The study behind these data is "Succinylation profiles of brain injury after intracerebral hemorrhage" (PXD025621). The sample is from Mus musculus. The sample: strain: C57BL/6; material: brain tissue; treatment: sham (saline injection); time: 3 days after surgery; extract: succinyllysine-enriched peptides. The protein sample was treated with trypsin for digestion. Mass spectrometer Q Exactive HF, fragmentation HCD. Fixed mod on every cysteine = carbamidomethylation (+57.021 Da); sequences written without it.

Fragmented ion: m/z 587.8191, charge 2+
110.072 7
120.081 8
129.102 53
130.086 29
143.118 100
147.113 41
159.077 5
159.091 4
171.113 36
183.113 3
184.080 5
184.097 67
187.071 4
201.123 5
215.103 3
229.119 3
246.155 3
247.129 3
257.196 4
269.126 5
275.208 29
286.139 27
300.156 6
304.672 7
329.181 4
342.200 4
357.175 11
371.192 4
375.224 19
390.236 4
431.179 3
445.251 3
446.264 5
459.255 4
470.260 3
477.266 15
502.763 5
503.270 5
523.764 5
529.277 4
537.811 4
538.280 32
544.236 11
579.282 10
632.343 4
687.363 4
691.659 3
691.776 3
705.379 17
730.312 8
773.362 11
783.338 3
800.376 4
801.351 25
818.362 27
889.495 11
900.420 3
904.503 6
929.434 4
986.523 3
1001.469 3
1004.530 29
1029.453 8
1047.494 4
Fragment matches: 147.113 (y1); 275.208 (y2); 390.236 (y3); 477.266 (y4); 705.379 (y5); 889.495 (y7); 445.251 (y7(2+)); 1004.530 (y8); 502.763 (y8(2+)); 171.113 (b2); 286.139 (b3); 357.175 (b4); 470.260 (b5); 900.420 (b8); 129.102 (y1-18); 130.086 (y1-17); 257.196 (y2-18); 459.255 (y4-18); 687.363 (y5-18); 986.523 (y8-18); 143.118 (a2); 329.181 (a4); 159.077 (internal DA-28); 187.071 (internal DA); 215.103 (internal VD); 300.156 (internal DAL); 342.200 (internal LK(succ)); 431.179 (internal K(succ)SD)
Peptide call: AVDALK(succ)SDKK
Conf.: secure, 99%
PTMs: succinylation on K6
Formula: C50H87N13O19
Calculated monoisotopic mass: 1173.6241 Da
Precursor error: -0.4 ppm
Matched intensity: 58%
Cleavages seen: 8 of 9
Protein: Methylglutaconyl-CoA hydratase, mitochondrial (Auh, Q9JLZ3)
Residues: 89-98
Taxon: Mus musculus
Observed mass: 1173.624 Da
Residues the ladder does not order: A1-V2